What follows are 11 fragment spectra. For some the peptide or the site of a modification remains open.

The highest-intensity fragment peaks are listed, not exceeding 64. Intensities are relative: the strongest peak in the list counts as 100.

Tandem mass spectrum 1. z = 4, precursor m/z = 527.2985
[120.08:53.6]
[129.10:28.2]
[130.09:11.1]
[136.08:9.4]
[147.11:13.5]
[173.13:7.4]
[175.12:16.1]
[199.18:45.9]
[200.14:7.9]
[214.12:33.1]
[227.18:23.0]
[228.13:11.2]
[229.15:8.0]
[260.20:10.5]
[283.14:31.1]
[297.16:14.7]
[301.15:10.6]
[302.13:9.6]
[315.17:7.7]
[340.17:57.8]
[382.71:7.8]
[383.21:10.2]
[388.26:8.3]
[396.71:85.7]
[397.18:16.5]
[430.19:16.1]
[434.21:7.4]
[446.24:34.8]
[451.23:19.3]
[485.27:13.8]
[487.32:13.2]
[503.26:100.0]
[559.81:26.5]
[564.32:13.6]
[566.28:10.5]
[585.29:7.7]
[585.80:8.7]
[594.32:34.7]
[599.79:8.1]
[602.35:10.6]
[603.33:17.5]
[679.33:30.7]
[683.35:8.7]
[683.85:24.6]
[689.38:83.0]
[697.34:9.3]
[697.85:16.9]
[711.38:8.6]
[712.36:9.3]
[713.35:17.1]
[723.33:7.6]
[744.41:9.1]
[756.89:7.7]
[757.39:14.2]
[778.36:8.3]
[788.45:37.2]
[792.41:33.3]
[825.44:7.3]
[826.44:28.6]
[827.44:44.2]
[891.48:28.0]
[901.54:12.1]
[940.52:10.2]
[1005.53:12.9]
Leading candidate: RH(cam)DVNIVNLSLVSDVQIK [low, 45%]; else (cam)-RHDVNIVNLSLVSDVQIK [very low, 15%]; else RHD(cam)VNIVNLSLVSDVQIK [very low, 5%]; else anything else [very low, 35%]
Fragment matches, taking the likeliest candidate: 147.11 [y_1 +K]; 260.20 [y_2 +I]; 388.26 [y_3 +Q]; 487.32 [y_4 +V]; 602.35 [y_5 +D]; 689.38 [y_6 +S]; 788.45 [y_7 +V]; 901.54 [y_8 +L]; 679.33 [b_5]; 340.17 [b_5²⁺]; 792.41 [b_6 +I]; 396.71 [b_6²⁺]; 891.48 [b_7 +V]; 446.24 [b_7²⁺]; 1005.53 [b_8 +N]; 503.26 [b_8²⁺]; 559.81 [b_9²⁺ +L]; 603.33 [b_10²⁺ +S]; 129.10 [y_1-H2O]; 130.09 [y_1-NH3]; 594.32 [b_10-H2O²⁺]; 744.41 [b_13-NH3²⁺]; 200.14 [int. NI-CO]; 214.12 [int. VN]; 228.13 [int. NI]; 297.16 [int. NLS-H2O]; 302.13 [int. VSD]; 315.17 [int. NLS]; 430.19 [int. SDVQ]

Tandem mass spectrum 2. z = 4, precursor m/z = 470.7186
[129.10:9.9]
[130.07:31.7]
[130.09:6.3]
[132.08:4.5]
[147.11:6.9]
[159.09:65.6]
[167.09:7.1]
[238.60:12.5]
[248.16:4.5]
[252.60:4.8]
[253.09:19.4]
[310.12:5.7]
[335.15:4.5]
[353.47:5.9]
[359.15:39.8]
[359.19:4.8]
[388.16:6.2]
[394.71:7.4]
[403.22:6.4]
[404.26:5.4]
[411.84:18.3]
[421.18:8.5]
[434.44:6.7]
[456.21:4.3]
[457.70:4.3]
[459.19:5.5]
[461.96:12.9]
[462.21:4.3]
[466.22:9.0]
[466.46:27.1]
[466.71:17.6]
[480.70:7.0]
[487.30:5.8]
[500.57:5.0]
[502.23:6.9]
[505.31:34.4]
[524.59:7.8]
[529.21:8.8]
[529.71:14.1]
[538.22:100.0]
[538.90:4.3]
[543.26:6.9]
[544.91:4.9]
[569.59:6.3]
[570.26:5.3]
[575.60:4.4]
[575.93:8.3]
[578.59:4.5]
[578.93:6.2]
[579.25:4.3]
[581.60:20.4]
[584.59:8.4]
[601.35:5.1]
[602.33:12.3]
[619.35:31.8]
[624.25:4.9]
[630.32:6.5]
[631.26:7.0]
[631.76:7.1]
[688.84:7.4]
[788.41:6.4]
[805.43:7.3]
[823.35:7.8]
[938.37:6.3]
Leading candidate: HDGH(cam)DRQGDWNTRTK [low, 40%]; else (cam)-HDGHDRQGDWNTRTK [very low, 20%]; else H(cam)DGHDRQGDWNTRTK [very low, 10%]; else anything else [very low, 30%]
Fragment matches, taking the likeliest candidate: 147.11 [y_1 +K]; 248.16 [y_2 +T]; 404.26 [y_3 +R]; 505.31 [y_4 +T]; 619.35 [y_5 +N]; 805.43 [y_6 +W]; 403.22 [y_6²⁺]; 688.84 [y_11²⁺]; 543.26 [y_13³⁺ +GH(cam)]; 581.60 [y_14³⁺ +D]; 253.09 [b_2 +HD]; 310.12 [b_3 +G]; 252.60 [b_4²⁺ +H(cam)]; 388.16 [b_6²⁺ +DR]; 480.70 [b_8²⁺ +QG]; 538.22 [b_9²⁺ +D]; 359.15 [b_9³⁺]; 631.26 [b_10²⁺ +W]; 421.18 [b_10³⁺]; 459.19 [b_11³⁺ +N]; 544.91 [b_13³⁺ +TR]; 129.10 [y_1-H2O]; 130.09 [y_1-NH3]; 487.30 [y_4-H2O]; 601.35 [y_5-H2O]; 602.33 [y_5-NH3]; 788.41 [y_6-NH3]; 394.71 [y_6-NH3²⁺]; 529.21 [b_9-H2O²⁺]; 529.71 [b_9-NH3²⁺]; 466.22 [prec-H2O⁴⁺]; 466.46 [prec-NH3⁴⁺]; 159.09 [imm. W]; 466.71 [prec-NH3⁴⁺ M+1]; 631.76 [b_10²⁺ M+1]

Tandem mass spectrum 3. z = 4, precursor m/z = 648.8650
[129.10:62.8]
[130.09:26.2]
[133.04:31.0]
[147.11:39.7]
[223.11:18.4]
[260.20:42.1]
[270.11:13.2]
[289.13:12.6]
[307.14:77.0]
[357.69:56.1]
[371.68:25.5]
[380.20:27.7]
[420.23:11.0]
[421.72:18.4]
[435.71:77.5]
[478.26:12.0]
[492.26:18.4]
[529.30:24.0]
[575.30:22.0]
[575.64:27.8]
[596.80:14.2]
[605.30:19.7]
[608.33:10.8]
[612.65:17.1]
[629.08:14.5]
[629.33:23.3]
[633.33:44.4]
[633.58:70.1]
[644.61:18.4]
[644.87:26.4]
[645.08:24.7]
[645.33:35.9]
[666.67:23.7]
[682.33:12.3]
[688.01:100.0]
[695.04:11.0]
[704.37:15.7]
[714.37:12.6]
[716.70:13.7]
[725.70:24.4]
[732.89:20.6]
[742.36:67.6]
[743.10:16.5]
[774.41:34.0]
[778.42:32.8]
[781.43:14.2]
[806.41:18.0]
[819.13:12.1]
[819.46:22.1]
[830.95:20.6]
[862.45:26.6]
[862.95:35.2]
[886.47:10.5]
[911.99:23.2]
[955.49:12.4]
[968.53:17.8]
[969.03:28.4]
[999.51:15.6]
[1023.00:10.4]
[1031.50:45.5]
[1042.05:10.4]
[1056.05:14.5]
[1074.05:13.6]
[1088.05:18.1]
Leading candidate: (cam)-HLDGRDLLVRHAPGEVIKPGDLK [very low, 10%]; else HLDGRDLLVRH(cam)APGEVIKPGDLK [very low, 10%]; else H(cam)LDGRDLLVRHAPGEVIKPGDLK [very low, 10%]; else anything else [moderate, 70%]
Fragment matches, taking the likeliest candidate: 147.11 [y_1 +K]; 260.20 [y_2 +L]; 529.30 [y_5 +PGD]; 862.45 [b_15²⁺]; 575.30 [b_15³⁺]; 911.99 [b_16²⁺ +V]; 608.33 [b_16³⁺]; 968.53 [b_17²⁺ +I]; 778.42 [b_21³⁺]; 129.10 [y_1-H2O]; 130.09 [y_1-NH3]; 644.61 [prec-NH3⁴⁺]; 575.64 [b_15³⁺ M+1]; 644.87 [prec-NH3⁴⁺ M+1]; 862.95 [b_15²⁺ M+1]; 969.03 [b_17²⁺ M+1]

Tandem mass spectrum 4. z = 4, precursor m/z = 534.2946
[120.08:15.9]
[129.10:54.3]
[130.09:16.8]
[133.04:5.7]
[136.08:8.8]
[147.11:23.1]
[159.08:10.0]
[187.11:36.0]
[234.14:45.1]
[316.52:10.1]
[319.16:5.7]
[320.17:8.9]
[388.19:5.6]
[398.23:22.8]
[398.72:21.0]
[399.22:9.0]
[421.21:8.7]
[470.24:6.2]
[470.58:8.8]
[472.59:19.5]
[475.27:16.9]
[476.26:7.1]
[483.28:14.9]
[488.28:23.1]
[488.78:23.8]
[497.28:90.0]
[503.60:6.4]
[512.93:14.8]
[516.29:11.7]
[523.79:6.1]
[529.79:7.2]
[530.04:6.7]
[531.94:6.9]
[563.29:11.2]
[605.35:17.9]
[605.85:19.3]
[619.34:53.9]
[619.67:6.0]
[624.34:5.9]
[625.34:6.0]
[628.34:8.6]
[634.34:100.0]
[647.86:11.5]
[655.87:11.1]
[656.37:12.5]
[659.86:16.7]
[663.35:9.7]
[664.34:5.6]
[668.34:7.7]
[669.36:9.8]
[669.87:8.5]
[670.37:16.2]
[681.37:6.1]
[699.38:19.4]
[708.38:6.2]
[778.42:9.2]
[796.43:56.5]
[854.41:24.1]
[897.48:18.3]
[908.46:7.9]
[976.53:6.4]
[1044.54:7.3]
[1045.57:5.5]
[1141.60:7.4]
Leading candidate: (cam)-GRRALPSPTPFTPPRPDSK [low, 60%]; else anything else [low, 40%]
Fragment matches: 147.11 [y_1 +K]; 234.14 [y_2 +S]; 699.38 [y_6]; 796.43 [y_7 +P]; 398.72 [y_7²⁺]; 897.48 [y_8 +T]; 1044.54 [y_9 +F]; 1141.60 [y_10 +P]; 476.26 [y_13³⁺ +SPT]; 398.23 [b_7²⁺]; 497.28 [b_9²⁺ +PT]; 619.34 [b_11²⁺ +PF]; 669.87 [b_12²⁺ +T]; 634.34 [b_17³⁺]; 663.35 [b_18³⁺ +S]; 129.10 [y_1-H2O]; 130.09 [y_1-NH3]; 681.37 [y_6-H2O]; 778.42 [b_7-NH3]; 976.53 [b_9-NH3]; 488.28 [b_9-H2O²⁺]; 529.79 [prec-H2O⁴⁺]; 530.04 [prec-NH3⁴⁺]; 563.29 [int. PPRPD]; 120.08 [imm. F]; 488.78 [b_9-H2O²⁺ M+1]

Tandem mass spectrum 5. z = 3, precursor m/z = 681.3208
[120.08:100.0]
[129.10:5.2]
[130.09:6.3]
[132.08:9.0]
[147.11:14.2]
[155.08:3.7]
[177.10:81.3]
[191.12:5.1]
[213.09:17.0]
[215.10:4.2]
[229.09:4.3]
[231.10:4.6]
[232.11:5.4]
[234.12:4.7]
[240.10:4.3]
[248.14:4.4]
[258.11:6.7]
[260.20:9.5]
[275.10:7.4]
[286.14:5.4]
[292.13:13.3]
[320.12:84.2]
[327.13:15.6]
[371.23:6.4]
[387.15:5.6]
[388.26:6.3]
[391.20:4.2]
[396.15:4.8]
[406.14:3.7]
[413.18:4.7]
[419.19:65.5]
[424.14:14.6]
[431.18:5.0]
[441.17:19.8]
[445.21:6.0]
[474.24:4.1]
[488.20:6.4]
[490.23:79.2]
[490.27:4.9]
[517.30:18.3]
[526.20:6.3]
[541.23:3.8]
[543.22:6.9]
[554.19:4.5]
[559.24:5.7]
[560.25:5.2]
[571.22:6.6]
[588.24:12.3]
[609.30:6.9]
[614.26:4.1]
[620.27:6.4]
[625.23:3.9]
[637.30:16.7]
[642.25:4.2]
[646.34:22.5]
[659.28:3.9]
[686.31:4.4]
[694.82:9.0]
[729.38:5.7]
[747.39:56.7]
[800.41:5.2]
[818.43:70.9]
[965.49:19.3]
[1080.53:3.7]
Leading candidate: (cam)-FDVAFPDNNFATEEQLK [moderate, 75%]; else anything else [very low, 25%]
Fragment matches: 147.11 [y_1 +K]; 260.20 [y_2 +L]; 388.26 [y_3 +Q]; 517.30 [y_4 +E]; 646.34 [y_5 +E]; 747.39 [y_6 +T]; 818.43 [y_7 +A]; 965.49 [y_8 +F]; 320.12 [b_2 +(cam)-FD]; 419.19 [b_3 +V]; 490.23 [b_4 +A]; 637.30 [b_5 +F]; 129.10 [y_1-H2O]; 130.09 [y_1-NH3]; 371.23 [y_3-NH3]; 729.38 [y_6-H2O]; 800.41 [y_7-H2O]; 474.24 [y_8-H2O²⁺]; 694.82 [y_12-NH3²⁺]; 177.10 [a_1]; 292.13 [a_2]; 391.20 [a_3]; 609.30 [a_5]; 213.09 [int. PD]; 215.10 [int. DV]; 229.09 [int. NN]; 231.10 [int. TE]; 240.10 [int. EQ-H2O]; 258.11 [int. EQ]; 286.14 [int. DVA]; 327.13 [int. PDN]; 387.15 [int. EEQ]; 431.18 [int. ATEE]; 441.17 [int. PDNN]; 488.20 [int. TEEQ]; 588.24 [int. PDNNF]; 659.28 [int. PDNNFA]; 120.08 [imm. F]

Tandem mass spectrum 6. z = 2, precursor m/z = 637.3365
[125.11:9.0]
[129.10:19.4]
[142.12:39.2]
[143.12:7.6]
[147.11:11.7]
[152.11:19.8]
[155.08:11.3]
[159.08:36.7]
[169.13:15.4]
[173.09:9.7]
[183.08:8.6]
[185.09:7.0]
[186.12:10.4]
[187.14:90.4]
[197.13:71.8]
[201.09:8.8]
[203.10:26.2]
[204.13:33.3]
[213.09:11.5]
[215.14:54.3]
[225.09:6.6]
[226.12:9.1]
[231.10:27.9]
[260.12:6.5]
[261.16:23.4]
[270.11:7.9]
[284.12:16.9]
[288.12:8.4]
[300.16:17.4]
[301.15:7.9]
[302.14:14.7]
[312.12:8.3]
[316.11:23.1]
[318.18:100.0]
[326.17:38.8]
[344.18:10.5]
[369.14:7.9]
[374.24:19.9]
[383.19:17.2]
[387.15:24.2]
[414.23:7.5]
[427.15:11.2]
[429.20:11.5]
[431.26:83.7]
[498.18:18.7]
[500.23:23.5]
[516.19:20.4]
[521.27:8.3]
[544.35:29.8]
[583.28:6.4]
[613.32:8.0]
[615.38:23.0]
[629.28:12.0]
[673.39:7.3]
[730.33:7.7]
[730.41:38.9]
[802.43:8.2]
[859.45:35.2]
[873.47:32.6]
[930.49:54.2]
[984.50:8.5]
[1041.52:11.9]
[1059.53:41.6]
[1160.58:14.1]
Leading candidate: none found

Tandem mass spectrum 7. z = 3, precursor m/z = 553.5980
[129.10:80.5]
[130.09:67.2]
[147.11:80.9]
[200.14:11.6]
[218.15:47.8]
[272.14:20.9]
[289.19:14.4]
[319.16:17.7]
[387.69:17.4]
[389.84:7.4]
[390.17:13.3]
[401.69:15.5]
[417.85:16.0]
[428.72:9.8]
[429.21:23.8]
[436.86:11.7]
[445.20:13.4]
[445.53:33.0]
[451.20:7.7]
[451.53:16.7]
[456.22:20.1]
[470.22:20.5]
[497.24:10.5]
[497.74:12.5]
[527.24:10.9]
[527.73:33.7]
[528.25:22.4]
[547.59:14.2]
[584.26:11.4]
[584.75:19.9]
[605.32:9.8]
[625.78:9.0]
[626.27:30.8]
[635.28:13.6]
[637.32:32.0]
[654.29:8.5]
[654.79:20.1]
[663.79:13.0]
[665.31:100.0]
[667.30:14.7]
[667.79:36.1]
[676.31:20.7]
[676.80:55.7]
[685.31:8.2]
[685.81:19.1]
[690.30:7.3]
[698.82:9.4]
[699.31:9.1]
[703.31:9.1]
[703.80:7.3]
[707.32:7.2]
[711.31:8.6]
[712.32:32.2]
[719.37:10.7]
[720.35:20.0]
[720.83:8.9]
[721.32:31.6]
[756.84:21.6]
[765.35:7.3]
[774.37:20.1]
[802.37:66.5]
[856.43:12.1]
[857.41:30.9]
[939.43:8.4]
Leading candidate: RDQQHHHN(deam)NTTAAK [high, 90%]; else RDQQHHHNN(deam)TTAAK [very low, 5%]
Fragment matches, taking the likeliest candidate: 147.11 [y_1 +K]; 218.15 [y_2 +A]; 289.19 [y_3 +A]; 605.32 [y_6 +NTT]; 720.35 [y_7 +N(deam)]; 857.41 [y_8 +H]; 429.21 [y_8²⁺]; 497.74 [y_9²⁺ +H]; 272.14 [b_2 +RD]; 528.25 [b_4 +QQ]; 665.31 [b_5 +H]; 802.37 [b_6 +H]; 401.69 [b_6²⁺]; 939.43 [b_7 +H]; 470.22 [b_7²⁺]; 527.73 [b_8²⁺ +N(deam)]; 584.75 [b_9²⁺ +N]; 635.28 [b_10²⁺ +T]; 685.81 [b_11²⁺ +T]; 721.32 [b_12²⁺ +A]; 756.84 [b_13²⁺ +A]; 129.10 [y_1-H2O]; 130.09 [y_1-NH3]; 200.14 [y_2-H2O]; 626.27 [b_10-H2O²⁺]; 676.80 [b_11-H2O²⁺]; 712.32 [b_12-H2O²⁺]; 637.32 [a_5]; 774.37 [a_6]; 547.59 [prec-H2O³⁺]

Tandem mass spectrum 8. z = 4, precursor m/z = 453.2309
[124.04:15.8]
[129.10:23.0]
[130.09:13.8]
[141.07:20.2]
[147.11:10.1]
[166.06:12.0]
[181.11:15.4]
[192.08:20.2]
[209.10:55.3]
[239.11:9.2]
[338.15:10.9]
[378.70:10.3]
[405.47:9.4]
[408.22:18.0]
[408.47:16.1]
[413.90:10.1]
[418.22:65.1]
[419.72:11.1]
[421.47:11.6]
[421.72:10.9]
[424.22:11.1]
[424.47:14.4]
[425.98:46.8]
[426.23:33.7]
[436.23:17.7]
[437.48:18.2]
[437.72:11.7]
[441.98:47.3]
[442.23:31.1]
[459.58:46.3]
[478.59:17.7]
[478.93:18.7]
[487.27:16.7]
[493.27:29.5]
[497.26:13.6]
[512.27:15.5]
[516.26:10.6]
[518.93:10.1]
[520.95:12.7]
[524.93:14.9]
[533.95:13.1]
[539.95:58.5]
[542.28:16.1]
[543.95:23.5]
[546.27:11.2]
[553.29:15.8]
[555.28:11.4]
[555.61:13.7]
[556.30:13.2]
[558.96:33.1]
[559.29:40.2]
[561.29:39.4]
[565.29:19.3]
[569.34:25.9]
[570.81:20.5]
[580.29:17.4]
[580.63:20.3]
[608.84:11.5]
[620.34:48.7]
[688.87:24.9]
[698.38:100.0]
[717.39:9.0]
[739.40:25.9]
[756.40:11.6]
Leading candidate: (cam)-AGM(ox)THVVREPDRPGSK [low, 40%]; else AGM(ox)TH(cam)VVREPDRPGSK [very low, 20%]; else anything else [low, 40%]
Fragment matches, taking the likeliest candidate: 147.11 [y_1 +K]; 756.40 [y_7]; 378.70 [y_7²⁺]; 570.81 [y_10²⁺ +VRE]; 620.34 [y_11²⁺ +V]; 413.90 [y_11³⁺]; 688.87 [y_12²⁺ +H]; 459.58 [y_12³⁺]; 739.40 [y_13²⁺ +T]; 493.27 [y_13³⁺]; 542.28 [y_14³⁺ +M(ox)]; 561.29 [y_15³⁺ +G]; 129.10 [y_1-H2O]; 130.09 [y_1-NH3]; 512.27 [y_9-H2O²⁺]

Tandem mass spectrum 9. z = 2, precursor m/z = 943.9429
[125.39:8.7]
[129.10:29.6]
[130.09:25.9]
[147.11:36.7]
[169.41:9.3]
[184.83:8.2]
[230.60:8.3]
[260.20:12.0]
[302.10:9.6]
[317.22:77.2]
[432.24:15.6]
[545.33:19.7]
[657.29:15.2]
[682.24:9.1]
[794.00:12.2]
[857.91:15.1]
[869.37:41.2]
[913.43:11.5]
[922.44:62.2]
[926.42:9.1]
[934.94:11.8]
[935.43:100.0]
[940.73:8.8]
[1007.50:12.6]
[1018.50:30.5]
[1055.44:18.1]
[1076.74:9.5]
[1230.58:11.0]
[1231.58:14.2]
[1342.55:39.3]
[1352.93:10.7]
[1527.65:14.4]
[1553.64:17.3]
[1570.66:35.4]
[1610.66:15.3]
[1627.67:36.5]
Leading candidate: (carb)-EEAQRPDGETGELDGLK [high, 90%]
Fragment matches: 147.11 [y_1 +K]; 260.20 [y_2 +L]; 317.22 [y_3 +G]; 432.24 [y_4 +D]; 545.33 [y_5 +L]; 1018.50 [y_10]; 1230.58 [y_12 +PD]; 857.91 [y_16²⁺]; 302.10 [b_2 +(carb)-EE]; 657.29 [b_5 +AQR]; 869.37 [b_7 +PD]; 1055.44 [b_9 +GE]; 1342.55 [b_12 +TGE]; 1570.66 [b_14 +LD]; 1627.67 [b_15 +G]; 129.10 [y_1-H2O]; 130.09 [y_1-NH3]; 1553.64 [b_14-NH3]; 1610.66 [b_15-NH3]; 934.94 [prec-H2O²⁺]; 935.43 [prec-NH3²⁺]; 1231.58 [y_12 M+1]

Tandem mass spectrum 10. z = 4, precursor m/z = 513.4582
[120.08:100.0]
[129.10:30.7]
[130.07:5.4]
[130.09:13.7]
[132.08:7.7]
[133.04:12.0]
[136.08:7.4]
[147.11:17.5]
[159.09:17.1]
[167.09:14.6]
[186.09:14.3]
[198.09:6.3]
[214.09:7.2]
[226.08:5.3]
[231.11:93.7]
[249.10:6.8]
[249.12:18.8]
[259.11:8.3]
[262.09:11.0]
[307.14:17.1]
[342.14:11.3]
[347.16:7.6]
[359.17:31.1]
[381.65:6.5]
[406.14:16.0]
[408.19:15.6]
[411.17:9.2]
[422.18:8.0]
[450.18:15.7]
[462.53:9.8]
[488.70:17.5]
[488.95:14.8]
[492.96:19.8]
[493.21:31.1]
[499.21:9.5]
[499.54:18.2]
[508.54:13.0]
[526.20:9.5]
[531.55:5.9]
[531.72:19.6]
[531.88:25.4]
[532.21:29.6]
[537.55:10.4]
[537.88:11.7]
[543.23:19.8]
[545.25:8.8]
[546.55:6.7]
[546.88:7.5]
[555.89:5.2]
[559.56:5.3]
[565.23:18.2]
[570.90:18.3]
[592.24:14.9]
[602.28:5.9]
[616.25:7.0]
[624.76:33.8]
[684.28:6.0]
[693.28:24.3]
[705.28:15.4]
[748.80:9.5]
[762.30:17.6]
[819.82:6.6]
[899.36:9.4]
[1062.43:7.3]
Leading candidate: EFM(ox)NQHWYHC(cam)H(cam)TC(cam)K [low, 60%]; else EFM(ox)NQHWYH(cam)C(cam)HTC(cam)K [very low, 15%]; else anything else [very low, 25%]
Fragment matches, taking the likeliest candidate: 147.11 [y_1 +K]; 307.14 [y_2 +C(cam)]; 408.19 [y_3 +T]; 762.30 [y_5 +C(cam)H(cam)]; 381.65 [y_5²⁺]; 899.36 [y_6 +H]; 450.18 [y_6²⁺]; 1062.43 [y_7 +Y]; 531.72 [y_7²⁺]; 624.76 [y_8²⁺ +W]; 693.28 [y_9²⁺ +H]; 462.53 [y_9³⁺]; 543.23 [y_11³⁺ +NQ]; 592.24 [y_12³⁺ +M(ox)]; 129.10 [y_1-H2O]; 130.09 [y_1-NH3]; 616.25 [y_8-NH3²⁺]; 684.28 [y_9-H2O²⁺]; 748.80 [y_10-NH3²⁺]; 259.11 [b_2-H2O]; 406.14 [b_3-H2O]; 249.12 [a_2]; 262.09 [int. M(ox)N]; 120.08 [imm. F]; 133.04 [imm. C(cam)]; 136.08 [imm. Y]; 159.09 [imm. W]

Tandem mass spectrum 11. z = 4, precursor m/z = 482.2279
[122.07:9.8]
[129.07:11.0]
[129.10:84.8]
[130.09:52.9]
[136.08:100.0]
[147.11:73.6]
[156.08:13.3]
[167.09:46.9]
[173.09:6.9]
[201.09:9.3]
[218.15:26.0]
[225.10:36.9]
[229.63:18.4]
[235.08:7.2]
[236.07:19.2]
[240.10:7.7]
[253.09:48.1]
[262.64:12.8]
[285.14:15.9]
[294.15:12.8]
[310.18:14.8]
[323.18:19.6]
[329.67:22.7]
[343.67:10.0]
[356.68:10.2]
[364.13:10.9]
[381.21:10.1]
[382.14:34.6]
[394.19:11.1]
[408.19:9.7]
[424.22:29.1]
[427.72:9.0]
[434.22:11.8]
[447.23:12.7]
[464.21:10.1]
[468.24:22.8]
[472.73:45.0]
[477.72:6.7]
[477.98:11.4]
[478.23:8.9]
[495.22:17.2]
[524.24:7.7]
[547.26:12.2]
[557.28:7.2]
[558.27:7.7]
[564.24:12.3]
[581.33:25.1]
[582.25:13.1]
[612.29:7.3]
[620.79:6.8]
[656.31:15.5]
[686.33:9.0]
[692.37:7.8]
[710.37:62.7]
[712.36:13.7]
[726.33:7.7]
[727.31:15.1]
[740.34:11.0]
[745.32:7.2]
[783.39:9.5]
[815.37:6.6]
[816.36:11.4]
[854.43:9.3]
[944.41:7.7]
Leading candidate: (cam)-HKYEAEEQAAHQHYK [very low, 30%]; else H(cam)KYEAEEQAAHQHYK [very low, 30%]; else HK(cam)YEAEEQAAHQHYK [very low, 10%]; else anything else [very low, 30%]
Fragment matches, taking the likeliest candidate: 147.11 [y_1 +K]; 310.18 [y_2 +Y]; 447.23 [y_3 +H]; 712.36 [y_5 +HQ]; 356.68 [y_5²⁺]; 783.39 [y_6 +A]; 854.43 [y_7 +A]; 427.72 [y_7²⁺]; 620.79 [y_10²⁺ +EEQ]; 656.31 [y_11²⁺ +A]; 323.18 [b_2 +(cam)-HK]; 686.33 [b_5 +YEA]; 343.67 [b_5²⁺]; 815.37 [b_6 +E]; 408.19 [b_6²⁺]; 944.41 [b_7 +E]; 740.34 [b_12²⁺]; 129.10 [y_1-H2O]; 130.09 [y_1-NH3]; 557.28 [y_4-H2O]; 558.27 [y_4-NH3]; 547.26 [y_9-H2O²⁺]; 167.09 [a_1]; 477.72 [prec-H2O⁴⁺]; 477.98 [prec-NH3⁴⁺]; 173.09 [int. EA-CO]; 201.09 [int. EA]; 136.08 [imm. Y]; 478.23 [prec-NH3⁴⁺ M+1]

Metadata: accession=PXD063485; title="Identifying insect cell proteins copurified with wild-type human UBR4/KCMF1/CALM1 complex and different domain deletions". The sample derives from Trichoplusia ni. Conditions of this sample: strain: High Five cells; material: purified recombinant human UBR4/KCMF1/CALM1 complex with copurified insect proteins; extract: HisTrap affinity and size-exclusion purification. Peptides were produced with trypsin as the protease. The measurements used Orbitrap Exploris 480 as the mass spectrometer and HCD for fragmentation.